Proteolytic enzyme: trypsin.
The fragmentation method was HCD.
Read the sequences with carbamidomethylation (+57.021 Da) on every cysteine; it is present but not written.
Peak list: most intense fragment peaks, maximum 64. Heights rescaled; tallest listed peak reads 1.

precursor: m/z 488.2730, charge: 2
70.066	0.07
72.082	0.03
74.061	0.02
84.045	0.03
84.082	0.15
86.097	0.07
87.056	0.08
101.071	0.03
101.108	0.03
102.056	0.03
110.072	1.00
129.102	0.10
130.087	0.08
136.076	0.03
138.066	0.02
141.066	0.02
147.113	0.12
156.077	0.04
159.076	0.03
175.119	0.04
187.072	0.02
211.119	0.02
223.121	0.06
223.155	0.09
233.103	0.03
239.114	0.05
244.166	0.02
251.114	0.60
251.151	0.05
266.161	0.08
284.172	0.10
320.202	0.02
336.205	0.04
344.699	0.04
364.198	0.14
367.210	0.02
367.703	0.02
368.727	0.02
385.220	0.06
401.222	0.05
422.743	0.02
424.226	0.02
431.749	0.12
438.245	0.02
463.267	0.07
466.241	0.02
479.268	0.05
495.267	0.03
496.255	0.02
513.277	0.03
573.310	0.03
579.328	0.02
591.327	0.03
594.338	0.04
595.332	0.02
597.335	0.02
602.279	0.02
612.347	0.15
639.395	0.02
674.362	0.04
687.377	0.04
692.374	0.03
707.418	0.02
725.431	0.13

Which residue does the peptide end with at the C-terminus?
Lysine (K).

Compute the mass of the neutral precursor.
Mass (neutral) 974.531 Da, computed as (m/z − 1.00728) × 2.

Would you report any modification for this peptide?
Yes; acetylation on the N-terminus.

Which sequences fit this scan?
[Acetyl]-AHIVQTHK (near certain)

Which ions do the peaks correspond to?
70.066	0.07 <unknown>
72.082	0.03 <immonium V>
74.061	0.02 <immonium T>
84.045	0.03 <immonium Q-NH3>
84.082	0.15 <immonium K-NH3>
86.097	0.07 <immonium L/I>
87.056	0.08 <unknown>
101.071	0.03 <immonium Q>
101.108	0.03 <immonium K>
102.056	0.03 <unknown>
110.072	1.00 <immonium H>
129.102	0.10 <y1-H2O>
130.087	0.08 <y1-NH3>
136.076	0.03 <unknown>
138.066	0.02 <unknown>
141.066	0.02 <unknown>
147.113	0.12 <y1>
156.077	0.04 <unknown>
159.076	0.03 <unknown>
175.119	0.04 <unknown>
187.072	0.02 <unknown>
211.119	0.02 <internal TH-CO>
223.121	0.06 <a2>
223.155	0.09 <internal HI-CO>
233.103	0.03 <b2-H2O>
239.114	0.05 <internal TH>
244.166	0.02 <unknown>
251.114	0.60 <b2>
251.151	0.05 <internal HI>
266.161	0.08 <y2-H2O>
284.172	0.10 <y2>
320.202	0.02 <unknown>
336.205	0.04 <a3>
344.699	0.04 <unknown>
364.198	0.14 <b3>
367.210	0.02 <y3-H2O>
367.703	0.02 <unknown>
368.727	0.02 <unknown>
385.220	0.06 <y3>
401.222	0.05 <unknown>
422.743	0.02 <y7-H2O^2>
424.226	0.02 <unknown>
431.749	0.12 <y7^2>
438.245	0.02 <unknown>
463.267	0.07 <b4>
466.241	0.02 <internal VQTH>
479.268	0.05 <prec-H2O^2>
495.267	0.03 <y4-H2O>
496.255	0.02 <y4-NH3>
513.277	0.03 <y4>
573.310	0.03 <b5-H2O>
579.328	0.02 <unknown>
591.327	0.03 <b5>
594.338	0.04 <y5-H2O>
595.332	0.02 <unknown>
597.335	0.02 <unknown>
602.279	0.02 <unknown>
612.347	0.15 <y5>
639.395	0.02 <unknown>
674.362	0.04 <b6-H2O>
687.377	0.04 <unknown>
692.374	0.03 <b6>
707.418	0.02 <y6-H2O>
725.431	0.13 <y6>